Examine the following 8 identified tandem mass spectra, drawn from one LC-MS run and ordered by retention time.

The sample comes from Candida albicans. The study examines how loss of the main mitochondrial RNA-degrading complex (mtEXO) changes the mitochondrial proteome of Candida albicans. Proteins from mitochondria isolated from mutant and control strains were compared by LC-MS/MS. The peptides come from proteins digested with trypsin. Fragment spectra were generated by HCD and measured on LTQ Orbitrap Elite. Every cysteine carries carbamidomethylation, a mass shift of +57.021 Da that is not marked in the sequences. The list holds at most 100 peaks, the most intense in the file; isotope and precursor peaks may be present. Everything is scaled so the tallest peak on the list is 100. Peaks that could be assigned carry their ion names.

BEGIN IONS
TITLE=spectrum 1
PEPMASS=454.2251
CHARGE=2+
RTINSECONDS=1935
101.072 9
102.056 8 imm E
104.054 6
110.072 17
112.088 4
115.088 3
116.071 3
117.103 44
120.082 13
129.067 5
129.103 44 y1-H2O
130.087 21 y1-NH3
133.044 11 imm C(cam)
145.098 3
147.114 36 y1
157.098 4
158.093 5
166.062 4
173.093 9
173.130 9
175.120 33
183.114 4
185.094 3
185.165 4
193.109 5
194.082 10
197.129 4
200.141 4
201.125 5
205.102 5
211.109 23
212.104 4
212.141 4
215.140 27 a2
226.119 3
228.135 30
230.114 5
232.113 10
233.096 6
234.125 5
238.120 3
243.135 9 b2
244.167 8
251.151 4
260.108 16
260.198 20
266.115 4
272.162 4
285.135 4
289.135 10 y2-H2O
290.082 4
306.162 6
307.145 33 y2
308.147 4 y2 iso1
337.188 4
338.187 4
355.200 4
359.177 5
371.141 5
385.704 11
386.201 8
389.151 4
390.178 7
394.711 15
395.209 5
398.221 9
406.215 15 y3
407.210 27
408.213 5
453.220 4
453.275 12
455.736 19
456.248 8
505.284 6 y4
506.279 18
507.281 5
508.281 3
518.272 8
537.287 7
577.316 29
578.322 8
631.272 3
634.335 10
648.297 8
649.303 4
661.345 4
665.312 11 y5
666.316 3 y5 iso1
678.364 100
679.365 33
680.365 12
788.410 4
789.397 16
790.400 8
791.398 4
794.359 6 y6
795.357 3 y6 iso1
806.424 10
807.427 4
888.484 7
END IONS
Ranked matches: {"LECVVCK": "very high, 99%"}
Chemical formula: C37H66N10O12S2
Intensity explained: 23%
Protein: Large ribosomal subunit protein eL42 (RPL44, A0A1D8PEV4)
Residues: 72-78

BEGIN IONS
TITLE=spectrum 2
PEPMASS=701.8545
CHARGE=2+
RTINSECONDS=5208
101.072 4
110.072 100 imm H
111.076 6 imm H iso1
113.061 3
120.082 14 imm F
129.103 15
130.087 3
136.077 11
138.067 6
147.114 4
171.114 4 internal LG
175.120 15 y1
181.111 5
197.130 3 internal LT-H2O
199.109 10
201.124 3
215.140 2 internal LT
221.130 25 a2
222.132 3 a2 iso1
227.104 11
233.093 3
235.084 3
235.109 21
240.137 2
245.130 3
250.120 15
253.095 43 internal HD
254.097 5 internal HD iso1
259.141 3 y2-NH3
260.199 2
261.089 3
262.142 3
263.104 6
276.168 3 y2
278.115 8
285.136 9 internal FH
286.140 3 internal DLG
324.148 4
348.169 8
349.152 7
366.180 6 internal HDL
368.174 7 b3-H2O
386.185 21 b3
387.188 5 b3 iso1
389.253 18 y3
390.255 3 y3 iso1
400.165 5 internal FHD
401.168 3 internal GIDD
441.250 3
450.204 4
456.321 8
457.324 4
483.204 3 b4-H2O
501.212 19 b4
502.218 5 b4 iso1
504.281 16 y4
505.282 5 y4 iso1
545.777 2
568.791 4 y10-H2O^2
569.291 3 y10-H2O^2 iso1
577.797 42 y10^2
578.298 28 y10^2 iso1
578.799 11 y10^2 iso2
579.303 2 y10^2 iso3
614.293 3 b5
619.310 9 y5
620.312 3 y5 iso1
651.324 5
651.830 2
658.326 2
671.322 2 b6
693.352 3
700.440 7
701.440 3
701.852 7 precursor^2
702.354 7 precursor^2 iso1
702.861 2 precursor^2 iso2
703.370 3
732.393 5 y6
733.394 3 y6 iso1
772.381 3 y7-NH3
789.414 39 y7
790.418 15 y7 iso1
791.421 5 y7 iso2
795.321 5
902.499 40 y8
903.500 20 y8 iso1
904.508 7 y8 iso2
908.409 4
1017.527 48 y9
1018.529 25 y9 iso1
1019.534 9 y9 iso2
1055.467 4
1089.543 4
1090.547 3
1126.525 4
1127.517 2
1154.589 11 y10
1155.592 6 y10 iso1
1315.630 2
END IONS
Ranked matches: {"TFHDLGIDDLTR": "very high, 99%"}
Chemical formula: C61H95N17O21
Intensity explained: 75%
Protein: NAD-dependent epimerase/dehydratase domain-containing protein (CAALFM_C301610WA, A0A1D8PJA6)
Residues: 336-347

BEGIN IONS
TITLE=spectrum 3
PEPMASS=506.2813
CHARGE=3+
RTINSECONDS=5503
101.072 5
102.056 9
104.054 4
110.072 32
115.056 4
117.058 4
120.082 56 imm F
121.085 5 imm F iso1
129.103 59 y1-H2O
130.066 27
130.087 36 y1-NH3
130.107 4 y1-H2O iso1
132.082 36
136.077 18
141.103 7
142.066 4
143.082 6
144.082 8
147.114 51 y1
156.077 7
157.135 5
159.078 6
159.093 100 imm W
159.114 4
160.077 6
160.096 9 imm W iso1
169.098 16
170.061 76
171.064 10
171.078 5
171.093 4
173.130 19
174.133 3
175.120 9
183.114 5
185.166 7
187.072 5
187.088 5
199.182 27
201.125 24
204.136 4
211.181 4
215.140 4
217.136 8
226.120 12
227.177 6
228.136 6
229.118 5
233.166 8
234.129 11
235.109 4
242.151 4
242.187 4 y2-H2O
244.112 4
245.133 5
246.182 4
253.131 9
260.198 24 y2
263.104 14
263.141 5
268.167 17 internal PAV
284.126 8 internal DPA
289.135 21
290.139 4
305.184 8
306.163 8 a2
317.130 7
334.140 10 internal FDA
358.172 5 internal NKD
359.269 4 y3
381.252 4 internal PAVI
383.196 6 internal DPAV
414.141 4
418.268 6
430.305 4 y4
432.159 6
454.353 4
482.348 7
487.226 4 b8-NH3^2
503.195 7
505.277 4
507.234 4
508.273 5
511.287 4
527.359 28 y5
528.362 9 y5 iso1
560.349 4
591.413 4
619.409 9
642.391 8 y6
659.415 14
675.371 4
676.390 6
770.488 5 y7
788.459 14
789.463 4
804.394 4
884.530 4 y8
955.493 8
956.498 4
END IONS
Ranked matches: {"WFDALNKDPAVIK": "very high, 99%"}
Chemical formula: C72H109N17O19
Intensity explained: 40%
Protein: Gst2p (GST2, Q5AFB4)
Residues: 199-211

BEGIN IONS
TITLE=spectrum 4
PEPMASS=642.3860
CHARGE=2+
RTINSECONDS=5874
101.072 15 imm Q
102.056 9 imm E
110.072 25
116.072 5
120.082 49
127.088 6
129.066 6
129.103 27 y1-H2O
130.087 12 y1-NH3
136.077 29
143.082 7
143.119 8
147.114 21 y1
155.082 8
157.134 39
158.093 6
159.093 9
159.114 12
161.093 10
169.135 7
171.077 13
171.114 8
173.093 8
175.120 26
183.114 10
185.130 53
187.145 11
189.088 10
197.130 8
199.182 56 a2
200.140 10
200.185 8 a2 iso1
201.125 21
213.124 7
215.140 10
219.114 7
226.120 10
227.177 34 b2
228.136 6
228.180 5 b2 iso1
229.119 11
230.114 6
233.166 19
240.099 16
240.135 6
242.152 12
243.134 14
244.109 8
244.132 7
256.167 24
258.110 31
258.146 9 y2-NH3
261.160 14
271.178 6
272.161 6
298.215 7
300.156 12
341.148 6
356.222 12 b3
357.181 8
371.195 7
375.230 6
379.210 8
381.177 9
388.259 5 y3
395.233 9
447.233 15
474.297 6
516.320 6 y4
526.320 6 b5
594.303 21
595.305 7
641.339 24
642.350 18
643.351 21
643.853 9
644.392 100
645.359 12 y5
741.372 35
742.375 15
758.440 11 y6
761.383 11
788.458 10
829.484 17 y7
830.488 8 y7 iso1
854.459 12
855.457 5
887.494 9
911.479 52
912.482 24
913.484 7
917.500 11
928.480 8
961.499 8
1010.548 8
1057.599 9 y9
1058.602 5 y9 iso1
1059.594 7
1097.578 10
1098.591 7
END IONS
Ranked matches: {"LLEVAIEQLQK": "very high, 99%"}
Chemical formula: C58H102N14O18
Intensity explained: 20%
Protein: Malate dehydrogenase, cytoplasmic (MDH1, P83778)
Residues: 316-326
Looks chimeric with: TSSVGLFFGAGSR, 2+, precursor 643.33. Ions: 175.120 y1, 189.088 b2, 447.233 y5, 594.303 y6, 741.372 y7, 854.459 y8, 911.479 y9, 1010.548 y10, 1097.578 y11

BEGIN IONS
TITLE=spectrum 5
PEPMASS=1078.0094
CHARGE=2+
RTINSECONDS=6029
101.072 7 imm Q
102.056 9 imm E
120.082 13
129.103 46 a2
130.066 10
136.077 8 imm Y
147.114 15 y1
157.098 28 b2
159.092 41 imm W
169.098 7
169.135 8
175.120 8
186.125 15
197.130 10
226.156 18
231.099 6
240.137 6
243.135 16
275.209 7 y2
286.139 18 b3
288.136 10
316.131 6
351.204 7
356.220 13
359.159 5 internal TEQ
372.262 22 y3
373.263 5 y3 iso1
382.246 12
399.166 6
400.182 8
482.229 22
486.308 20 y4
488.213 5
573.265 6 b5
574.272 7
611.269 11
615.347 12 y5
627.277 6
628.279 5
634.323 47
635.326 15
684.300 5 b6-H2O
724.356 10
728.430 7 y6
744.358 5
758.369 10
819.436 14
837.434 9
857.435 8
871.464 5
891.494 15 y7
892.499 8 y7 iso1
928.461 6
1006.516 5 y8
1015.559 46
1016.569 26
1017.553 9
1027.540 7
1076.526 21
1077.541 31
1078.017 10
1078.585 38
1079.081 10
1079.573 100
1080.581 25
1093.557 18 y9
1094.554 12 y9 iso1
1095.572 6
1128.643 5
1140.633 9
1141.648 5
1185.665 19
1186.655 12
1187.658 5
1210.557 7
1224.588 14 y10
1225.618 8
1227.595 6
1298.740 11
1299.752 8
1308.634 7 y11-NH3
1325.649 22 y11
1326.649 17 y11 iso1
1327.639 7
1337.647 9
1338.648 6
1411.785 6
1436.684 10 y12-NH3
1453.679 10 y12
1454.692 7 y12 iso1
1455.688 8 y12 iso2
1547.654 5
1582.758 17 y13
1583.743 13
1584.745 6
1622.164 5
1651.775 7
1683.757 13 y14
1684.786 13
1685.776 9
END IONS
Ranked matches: {"GVEWTEQTMSDYLENPKK": "very high, 99%"}
Chemical formula: C94H143N23O33S
Intensity explained: 34%
Protein: Cytochrome c (CYC1, P53698)
Residues: 63-80

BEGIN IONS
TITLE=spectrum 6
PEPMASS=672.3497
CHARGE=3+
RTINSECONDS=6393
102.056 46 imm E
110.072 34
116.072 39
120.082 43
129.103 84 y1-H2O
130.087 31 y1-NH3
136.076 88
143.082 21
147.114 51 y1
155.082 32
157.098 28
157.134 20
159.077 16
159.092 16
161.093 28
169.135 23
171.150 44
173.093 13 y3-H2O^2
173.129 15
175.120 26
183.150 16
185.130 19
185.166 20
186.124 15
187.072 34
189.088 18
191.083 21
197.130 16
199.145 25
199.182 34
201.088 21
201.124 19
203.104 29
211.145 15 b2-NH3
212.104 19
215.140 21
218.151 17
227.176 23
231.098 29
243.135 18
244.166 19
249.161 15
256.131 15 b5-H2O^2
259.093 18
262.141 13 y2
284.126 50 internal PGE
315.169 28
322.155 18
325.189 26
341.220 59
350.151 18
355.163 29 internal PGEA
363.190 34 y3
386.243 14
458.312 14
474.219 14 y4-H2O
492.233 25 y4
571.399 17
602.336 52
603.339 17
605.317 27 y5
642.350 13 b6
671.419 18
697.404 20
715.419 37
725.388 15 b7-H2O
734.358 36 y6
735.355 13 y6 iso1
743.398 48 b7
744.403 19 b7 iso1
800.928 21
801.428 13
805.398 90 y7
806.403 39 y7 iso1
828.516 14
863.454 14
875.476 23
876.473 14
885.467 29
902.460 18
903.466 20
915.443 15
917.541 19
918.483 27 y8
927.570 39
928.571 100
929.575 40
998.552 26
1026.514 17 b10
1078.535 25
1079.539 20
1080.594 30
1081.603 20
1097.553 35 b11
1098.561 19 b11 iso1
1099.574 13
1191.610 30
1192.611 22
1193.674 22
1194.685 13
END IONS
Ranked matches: {"KVGDELTPGEAIAEIETDK": "very high, 99%"}
Chemical formula: C86H143N21O34
Intensity explained: 30%
Protein: Acetyltransferase component of pyruvate dehydrogenase complex (LAT1, Q5AGX8)
Residues: 67-85

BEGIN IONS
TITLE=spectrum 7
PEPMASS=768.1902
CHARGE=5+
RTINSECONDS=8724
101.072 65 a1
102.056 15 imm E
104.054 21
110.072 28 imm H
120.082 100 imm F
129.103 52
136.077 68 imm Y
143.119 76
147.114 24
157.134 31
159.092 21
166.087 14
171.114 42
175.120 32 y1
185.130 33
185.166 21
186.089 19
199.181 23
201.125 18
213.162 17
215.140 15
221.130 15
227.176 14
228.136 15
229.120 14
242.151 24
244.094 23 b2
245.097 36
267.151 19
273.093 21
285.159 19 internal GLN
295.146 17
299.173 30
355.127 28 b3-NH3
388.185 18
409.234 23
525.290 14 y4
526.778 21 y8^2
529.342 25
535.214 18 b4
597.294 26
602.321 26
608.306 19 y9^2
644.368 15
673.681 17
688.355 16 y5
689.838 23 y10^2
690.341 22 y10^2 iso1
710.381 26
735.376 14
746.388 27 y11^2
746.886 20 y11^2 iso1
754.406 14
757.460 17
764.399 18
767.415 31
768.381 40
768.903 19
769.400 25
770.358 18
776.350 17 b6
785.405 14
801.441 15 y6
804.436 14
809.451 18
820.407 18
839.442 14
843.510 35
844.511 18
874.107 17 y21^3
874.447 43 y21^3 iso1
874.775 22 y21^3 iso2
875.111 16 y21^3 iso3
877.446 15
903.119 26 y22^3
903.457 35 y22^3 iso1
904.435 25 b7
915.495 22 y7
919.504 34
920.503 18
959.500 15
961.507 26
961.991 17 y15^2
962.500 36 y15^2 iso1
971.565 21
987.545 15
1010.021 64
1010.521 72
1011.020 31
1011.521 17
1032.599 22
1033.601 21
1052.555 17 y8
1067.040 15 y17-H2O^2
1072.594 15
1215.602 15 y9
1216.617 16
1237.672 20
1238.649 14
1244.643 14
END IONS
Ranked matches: {"QDQYLQQLISPEKDVEGLNFLYYHNLYHNVR": "very high, 98%"}
Chemical formula: C175H258N46O52
Intensity explained: 36%
Protein: Methylenetetrahydrofolate dehydrogenase [NAD(+)] (CAALFM_C404720WA, A0A1D8PM44)
Residues: 101-131

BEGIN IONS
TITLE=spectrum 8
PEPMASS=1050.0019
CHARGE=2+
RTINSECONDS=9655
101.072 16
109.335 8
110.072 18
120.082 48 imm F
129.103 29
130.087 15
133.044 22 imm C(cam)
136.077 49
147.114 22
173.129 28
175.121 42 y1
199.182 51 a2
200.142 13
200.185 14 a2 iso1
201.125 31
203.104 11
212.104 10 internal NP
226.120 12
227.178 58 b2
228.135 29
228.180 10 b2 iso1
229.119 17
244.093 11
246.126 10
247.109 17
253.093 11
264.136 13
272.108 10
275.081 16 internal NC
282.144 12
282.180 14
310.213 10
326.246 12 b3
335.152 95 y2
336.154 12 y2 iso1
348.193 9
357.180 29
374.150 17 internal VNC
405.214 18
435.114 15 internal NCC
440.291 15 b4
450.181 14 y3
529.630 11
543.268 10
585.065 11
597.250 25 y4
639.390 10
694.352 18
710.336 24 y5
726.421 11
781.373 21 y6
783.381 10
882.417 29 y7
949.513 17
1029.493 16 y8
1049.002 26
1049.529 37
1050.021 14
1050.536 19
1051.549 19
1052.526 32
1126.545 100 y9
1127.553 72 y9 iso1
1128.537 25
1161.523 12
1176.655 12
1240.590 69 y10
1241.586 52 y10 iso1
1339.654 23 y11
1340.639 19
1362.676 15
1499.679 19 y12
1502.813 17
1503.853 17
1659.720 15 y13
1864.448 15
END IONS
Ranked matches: {"LIVNCCVNPFTALFDCR": "very high, 99%"}
Chemical formula: C91H143N25O26S3
Intensity explained: 52%
Protein: 2-dehydropantoate 2-reductase (CAALFM_C505140WA, A0A1D8PP61)
Residues: 210-226